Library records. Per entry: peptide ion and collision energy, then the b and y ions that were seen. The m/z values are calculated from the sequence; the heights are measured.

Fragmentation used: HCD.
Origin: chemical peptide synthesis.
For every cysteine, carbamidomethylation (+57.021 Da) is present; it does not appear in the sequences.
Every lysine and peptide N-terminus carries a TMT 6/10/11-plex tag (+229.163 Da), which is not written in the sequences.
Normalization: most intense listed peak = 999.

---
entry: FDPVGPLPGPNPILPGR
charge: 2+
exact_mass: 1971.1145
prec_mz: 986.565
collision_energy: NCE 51
data:
- mz: 175.119
  intensity: 260
  annotation: "y1"
- mz: 232.140
  intensity: 30
  annotation: "y2"
- mz: 329.193
  intensity: 260
  annotation: "y3"
- mz: 377.239
  intensity: 290
  annotation: "b1"
- mz: 442.277
  intensity: 70
  annotation: "y4"
- mz: 492.266
  intensity: 999
  annotation: "b2"
- mz: 555.361
  intensity: 10
  annotation: "y5"
- mz: 589.318
  intensity: 130
  annotation: "b3"
- mz: 652.414
  intensity: 80
  annotation: "y6"
- mz: 688.387
  intensity: 80
  annotation: "b4"
- mz: 745.408
  intensity: 150
  annotation: "b5"
- mz: 842.461
  intensity: 20
  annotation: "b6"
- mz: 863.510
  intensity: 10
  annotation: "y8"
- mz: 920.531
  intensity: 10
  annotation: "y9"
- mz: 955.545
  intensity: 30
  annotation: "b7"
- mz: 1017.584
  intensity: 20
  annotation: "y10"

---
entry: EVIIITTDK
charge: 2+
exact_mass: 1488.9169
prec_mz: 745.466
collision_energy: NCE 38
data:
- mz: 359.213
  intensity: 869
  annotation: "b1"
- mz: 376.276
  intensity: 999
  annotation: "y1"
- mz: 458.281
  intensity: 929
  annotation: "b2"
- mz: 491.303
  intensity: 140
  annotation: "y2"
- mz: 571.365
  intensity: 949
  annotation: "b3"
- mz: 592.350
  intensity: 200
  annotation: "y3"
- mz: 684.449
  intensity: 629
  annotation: "b4"
- mz: 693.398
  intensity: 420
  annotation: "y4"
- mz: 797.533
  intensity: 260
  annotation: "b5"
- mz: 806.482
  intensity: 350
  annotation: "y5"
- mz: 898.581
  intensity: 70
  annotation: "b6"
- mz: 919.566
  intensity: 240
  annotation: "y6"
- mz: 999.629
  intensity: 10
  annotation: "b7"
- mz: 1032.650
  intensity: 140
  annotation: "y7"
- mz: 1114.656
  intensity: 70
  annotation: "b8"
- mz: 1131.719
  intensity: 80
  annotation: "y8"

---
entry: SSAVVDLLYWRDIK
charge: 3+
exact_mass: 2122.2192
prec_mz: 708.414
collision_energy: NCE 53
data:
- mz: 317.202
  intensity: 400
  annotation: "b1"
- mz: 376.276
  intensity: 390
  annotation: "y1"
- mz: 404.234
  intensity: 549
  annotation: "b2"
- mz: 475.271
  intensity: 999
  annotation: "b3"
- mz: 489.360
  intensity: 320
  annotation: "y2"
- mz: 574.340
  intensity: 689
  annotation: "b4"
- mz: 604.387
  intensity: 100
  annotation: "y3"
- mz: 668.403
  intensity: 10
  annotation: "y8++"
- mz: 673.408
  intensity: 120
  annotation: "b5"
- mz: 760.488
  intensity: 10
  annotation: "y4"
- mz: 775.451
  intensity: 40
  annotation: "y10++"
- mz: 788.435
  intensity: 779
  annotation: "b6"
- mz: 901.519
  intensity: 70
  annotation: "b7"
- mz: 946.567
  intensity: 10
  annotation: "y5"
- mz: 1014.603
  intensity: 10
  annotation: "b8"
- mz: 1177.667
  intensity: 20
  annotation: "b9"

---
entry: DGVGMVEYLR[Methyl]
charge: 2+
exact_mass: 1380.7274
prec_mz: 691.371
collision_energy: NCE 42
data:
- mz: 189.135
  intensity: 999
  annotation: "y1"
- mz: 302.219
  intensity: 80
  annotation: "y2"
- mz: 345.197
  intensity: 370
  annotation: "b1"
- mz: 402.219
  intensity: 280
  annotation: "b2"
- mz: 465.282
  intensity: 240
  annotation: "y3"
- mz: 501.287
  intensity: 190
  annotation: "b3"
- mz: 558.308
  intensity: 529
  annotation: "b4"
- mz: 594.325
  intensity: 40
  annotation: "y4"
- mz: 689.349
  intensity: 789
  annotation: "b5"
- mz: 693.393
  intensity: 40
  annotation: "y5"
- mz: 788.417
  intensity: 360
  annotation: "b6"
- mz: 824.433
  intensity: 40
  annotation: "y6"
- mz: 881.455
  intensity: 150
  annotation: "y7"
- mz: 917.460
  intensity: 599
  annotation: "b7"
- mz: 980.523
  intensity: 30
  annotation: "y8"
- mz: 1037.545
  intensity: 410
  annotation: "y9"
- mz: 1080.523
  intensity: 110
  annotation: "b8"
- mz: 1193.607
  intensity: 30
  annotation: "b9"

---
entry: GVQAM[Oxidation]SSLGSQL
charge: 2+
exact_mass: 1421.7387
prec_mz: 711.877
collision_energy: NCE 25
data:
- mz: 132.102
  intensity: 20
  annotation: "y1"
- mz: 260.160
  intensity: 480
  annotation: "y2"
- mz: 347.193
  intensity: 210
  annotation: "y3"
- mz: 386.260
  intensity: 90
  annotation: "b2"
- mz: 404.214
  intensity: 240
  annotation: "y4"
- mz: 514.319
  intensity: 210
  annotation: "b3"
- mz: 517.298
  intensity: 180
  annotation: "y5"
- mz: 585.356
  intensity: 230
  annotation: "b4"
- mz: 604.330
  intensity: 60
  annotation: "y6"
- mz: 691.362
  intensity: 60
  annotation: "y7"
- mz: 732.391
  intensity: 440
  annotation: "b5"
- mz: 819.423
  intensity: 310
  annotation: "b6"
- mz: 838.398
  intensity: 20
  annotation: "y8"
- mz: 906.455
  intensity: 689
  annotation: "b7"
- mz: 1019.539
  intensity: 999
  annotation: "b8"
- mz: 1076.561
  intensity: 509
  annotation: "b9"
- mz: 1163.593
  intensity: 490
  annotation: "b10"
- mz: 1291.651
  intensity: 20
  annotation: "b11"

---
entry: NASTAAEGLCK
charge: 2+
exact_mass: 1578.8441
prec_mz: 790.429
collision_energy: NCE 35
data:
- mz: 344.213
  intensity: 999
  annotation: "b1"
- mz: 376.276
  intensity: 629
  annotation: "y1"
- mz: 415.250
  intensity: 599
  annotation: "b2"
- mz: 502.282
  intensity: 529
  annotation: "b3"
- mz: 536.306
  intensity: 709
  annotation: "y2"
- mz: 603.330
  intensity: 490
  annotation: "b4"
- mz: 649.390
  intensity: 190
  annotation: "y3"
- mz: 674.367
  intensity: 629
  annotation: "b5"
- mz: 706.412
  intensity: 829
  annotation: "y4"
- mz: 745.404
  intensity: 470
  annotation: "b6"
- mz: 835.455
  intensity: 370
  annotation: "y5"
- mz: 874.447
  intensity: 400
  annotation: "b7"
- mz: 906.492
  intensity: 380
  annotation: "y6"
- mz: 931.468
  intensity: 340
  annotation: "b8"
- mz: 977.529
  intensity: 230
  annotation: "y7"
- mz: 1044.552
  intensity: 150
  annotation: "b9"
- mz: 1078.576
  intensity: 140
  annotation: "y8"
- mz: 1165.608
  intensity: 180
  annotation: "y9"
- mz: 1204.583
  intensity: 60
  annotation: "b10"
- mz: 1236.646
  intensity: 130
  annotation: "y10"

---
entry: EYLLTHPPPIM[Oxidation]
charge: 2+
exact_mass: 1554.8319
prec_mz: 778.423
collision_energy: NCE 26
data:
- mz: 166.053
  intensity: 40
  annotation: "y1"
- mz: 279.137
  intensity: 10
  annotation: "y2"
- mz: 359.213
  intensity: 30
  annotation: "b1"
- mz: 376.190
  intensity: 50
  annotation: "y3"
- mz: 473.243
  intensity: 180
  annotation: "y4"
- mz: 493.779
  intensity: 60
  annotation: "b6++"
- mz: 522.276
  intensity: 30
  annotation: "b2"
- mz: 542.305
  intensity: 30
  annotation: "b7++"
- mz: 570.296
  intensity: 999
  annotation: "y5"
- mz: 590.832
  intensity: 20
  annotation: "b8++"
- mz: 635.360
  intensity: 50
  annotation: "b3"
- mz: 695.900
  intensity: 210
  annotation: "b10++"
- mz: 707.354
  intensity: 10
  annotation: "y6"
- mz: 748.444
  intensity: 110
  annotation: "b4"
- mz: 849.492
  intensity: 280
  annotation: "b5"
- mz: 986.551
  intensity: 639
  annotation: "b6"
- mz: 1083.604
  intensity: 20
  annotation: "b7"
- mz: 1197.634
  intensity: 10
  annotation: "y10"
- mz: 1277.709
  intensity: 10
  annotation: "b9"

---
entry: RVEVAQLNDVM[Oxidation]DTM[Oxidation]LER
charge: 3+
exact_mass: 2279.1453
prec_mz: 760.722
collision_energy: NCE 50
data:
- mz: 175.119
  intensity: 803
  annotation: "y1"
- mz: 193.639
  intensity: 165
  annotation: "b1++"
- mz: 243.174
  intensity: 31
  annotation: "b2++"
- mz: 304.162
  intensity: 134
  annotation: "y2"
- mz: 307.695
  intensity: 999
  annotation: "b3++"
- mz: 357.229
  intensity: 144
  annotation: "b4++"
- mz: 386.271
  intensity: 247
  annotation: "b1"
- mz: 392.748
  intensity: 216
  annotation: "b5++"
- mz: 417.246
  intensity: 155
  annotation: "y3"
- mz: 456.777
  intensity: 453
  annotation: "b6++"
- mz: 485.340
  intensity: 51
  annotation: "b2"
- mz: 513.319
  intensity: 72
  annotation: "b7++"
- mz: 564.281
  intensity: 51
  annotation: "y4"
- mz: 570.340
  intensity: 93
  annotation: "b8++"
- mz: 614.382
  intensity: 525
  annotation: "b3"
- mz: 627.854
  intensity: 165
  annotation: "b9++"
- mz: 665.329
  intensity: 21
  annotation: "y5"
- mz: 713.451
  intensity: 268
  annotation: "b4"
- mz: 784.488
  intensity: 422
  annotation: "b5"
- mz: 912.546
  intensity: 278
  annotation: "b6"
- mz: 1025.630
  intensity: 31
  annotation: "b7"
- mz: 1139.673
  intensity: 21
  annotation: "b8"
- mz: 1254.700
  intensity: 72
  annotation: "b9"